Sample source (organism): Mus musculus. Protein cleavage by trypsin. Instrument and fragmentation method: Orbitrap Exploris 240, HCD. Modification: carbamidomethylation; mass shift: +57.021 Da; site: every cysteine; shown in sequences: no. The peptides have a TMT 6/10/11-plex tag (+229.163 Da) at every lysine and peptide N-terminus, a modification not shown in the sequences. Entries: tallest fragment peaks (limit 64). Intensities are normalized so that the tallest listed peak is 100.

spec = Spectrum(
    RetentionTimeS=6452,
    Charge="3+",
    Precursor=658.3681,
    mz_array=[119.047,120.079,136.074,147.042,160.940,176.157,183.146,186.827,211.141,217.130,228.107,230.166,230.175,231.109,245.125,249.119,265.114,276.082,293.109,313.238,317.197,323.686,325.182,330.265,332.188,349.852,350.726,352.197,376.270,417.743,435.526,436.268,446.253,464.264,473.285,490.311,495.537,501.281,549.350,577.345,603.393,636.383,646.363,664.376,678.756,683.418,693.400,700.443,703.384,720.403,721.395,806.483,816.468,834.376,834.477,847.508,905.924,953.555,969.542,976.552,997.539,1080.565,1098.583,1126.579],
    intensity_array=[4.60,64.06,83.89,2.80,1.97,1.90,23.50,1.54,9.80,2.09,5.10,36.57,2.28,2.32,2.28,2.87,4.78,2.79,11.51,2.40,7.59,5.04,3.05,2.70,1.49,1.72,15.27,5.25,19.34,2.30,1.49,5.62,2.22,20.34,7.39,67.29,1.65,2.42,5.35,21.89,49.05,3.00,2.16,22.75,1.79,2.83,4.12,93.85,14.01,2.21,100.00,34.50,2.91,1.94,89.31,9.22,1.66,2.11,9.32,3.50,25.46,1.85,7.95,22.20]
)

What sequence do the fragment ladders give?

Charge 3+ and m/z 658.3681 put the neutral mass of the precursor at 1972.082 Da.

y series | from C-terminus | start H2O + H+ (19.018):
y1 376.270: +357.252 = K(+229.16)
y2 490.311: +114.041 = N
y3 603.393: +113.082 = L/I
y4 700.443: +97.050 = P
y5 847.508: +147.065 = F
y6 976.552: +129.044 = E
From: last y ion; to: whole peptide (MH+); difference: 996.54 = a gap of unknown composition

Reading from the N-terminal end, the b series starts at a proton (1.007):
b1 317.197: +316.190 = S with the terminal +229.16
b2 464.264: +147.067 = F
b3 577.345: +113.081 = L/I
b4 664.376: +87.031 = S
b5 721.395: +57.019 = G
b6 834.477: +113.082 = L/I
b7 997.539: +163.062 = Y
b8 1126.579: +129.040 = E

Matched peptide: SFLSGLYEFPLNK. Calculated mass: 1972.108 Da. The steps do not tell L from I, so the letters chosen there are not shown by the ladders.

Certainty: 0.99
Peak identities:
721.395,b5
700.443,y4
834.477,b6
136.074,imm Y
490.311,y2
120.079,imm F
603.393,y3
230.166,intact tag
806.483,a6
997.539,b7
183.146,int PL-CO
664.376,b4
1126.579,b8
577.345,b3
464.264,b2
376.270,y1
350.726,y4++
703.384,b5-H2O
293.109,int YE
211.141,int PL
969.542,a7
847.508,y5
1098.583,a8
317.197,b1
473.285,y2-NH3
436.268,a2
549.350,a3
265.114,int YE-CO
693.400,a5
976.552,y6
325.182,int PLN
636.383,a4
816.468,b6-H2O
683.418,y4-NH3
245.125,int FP
446.253,b2-H2O
646.363,b4-H2O
217.130,int FP-CO